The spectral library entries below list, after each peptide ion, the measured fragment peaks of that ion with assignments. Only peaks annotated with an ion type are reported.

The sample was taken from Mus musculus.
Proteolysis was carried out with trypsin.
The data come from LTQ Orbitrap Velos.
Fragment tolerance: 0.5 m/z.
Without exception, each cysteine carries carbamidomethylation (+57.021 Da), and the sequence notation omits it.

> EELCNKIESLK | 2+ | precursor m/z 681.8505
242.23	2	y(2)-H2O+
243.25	4	y(2)-NH3+
260.28	13	y(2)+
329.35	4	y(3)-H2O+
347.35	5	y(3)+
458.26	3	y(4)-H2O+
476.31	3	y(4)+
532.28	8	b(4)+
646.38	42	b(5)+
870.56	12	b(7)-NH3+
871.56	5	b(7)-NH3+ isotope
887.50	18	b(7)+
888.58	8	b(7)+ isotope
1016.61	17	b(8)+
1017.59	10	b(8)+ isotope
1085.59	12	b(9)-H2O+
1087.57	17	y(9)-NH3+
1103.57	100	b(9)+
1104.52	45	b(9)+ isotope
1198.62	1	b(10)-H2O+
1199.58	2	b(10)-NH3+
How sure: 0.90

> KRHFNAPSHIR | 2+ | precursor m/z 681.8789
268.29	20	b(2)-NH3+
285.33	34	b(2)+
538.60	40	b(9)++
609.44	96	y(5)+
726.48	23	a(6)+
737.43	19	b(6)-NH3+
754.46	30	b(6)+
755.44	18	b(6)+ isotope
777.55	17	y(7)-NH3+
794.55	47	y(7)+
795.37	29	y(7)+ isotope
834.57	9	b(7)-NH3+
920.60	19	b(8)-H2O+
941.58	51	y(8)+
942.54	29	y(8)+ isotope
1061.52	24	y(9)-NH3+
1078.63	100	y(9)+
1079.61	77	y(9)+ isotope
1160.75	10	a(10)+
1188.64	27	b(10)+
1189.76	21	b(10)+ isotope
How sure: 0.99